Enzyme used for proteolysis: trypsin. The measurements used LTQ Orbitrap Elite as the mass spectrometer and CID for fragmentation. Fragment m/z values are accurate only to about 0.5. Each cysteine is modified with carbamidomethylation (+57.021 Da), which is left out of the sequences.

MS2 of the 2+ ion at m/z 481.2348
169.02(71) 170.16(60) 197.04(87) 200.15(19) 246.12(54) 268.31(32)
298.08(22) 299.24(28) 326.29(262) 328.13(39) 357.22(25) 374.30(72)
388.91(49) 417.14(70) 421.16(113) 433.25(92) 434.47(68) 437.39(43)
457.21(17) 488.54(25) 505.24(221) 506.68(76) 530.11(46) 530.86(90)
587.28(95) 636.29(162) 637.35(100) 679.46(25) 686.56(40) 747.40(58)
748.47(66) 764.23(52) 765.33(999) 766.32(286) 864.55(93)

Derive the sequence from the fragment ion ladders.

The precursor at m/z 481.2348 with charge 2+ has a neutral mass of 960.455 Da.

y ions in order from the C-terminus, measured from water plus a proton (19.018):
y2 246.12: +227.10 = a gap that could be A + R, or K/Q + V, or L/I + N
y3 374.30: +128.18 = K/Q
y4 505.24: +130.94 = M
y5 636.29: +131.05 = M
y6 765.33: +129.04 = E
y7 864.55: +99.22 = V
From the last y ion to the intact peptide (MH+): 96.91 = P

Beginning at a proton (1.007), read the b ions from the N-terminus:
b2 197.04: +196.03 = a gap that could be P + V
b3 326.29: +129.25 = E
b4 457.21: +130.92 = M

Partial sequence: PVEMM(K/Q)<gap 227.10>.

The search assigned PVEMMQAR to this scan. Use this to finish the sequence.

- AR: calculated 227.138, observed 227.10
The peptide's calculated mass is 960.452 Da.

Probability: 0.99
Fragment ions:
y2 246.12
y3 374.30
y4 505.24
y5 636.29
y6 765.33
y7 864.55
b2 197.04
b3 326.29
b4 457.21
y3-NH3 357.22
y6-H2O 747.40
a2 169.02
a3 298.08
y6 isotope 766.32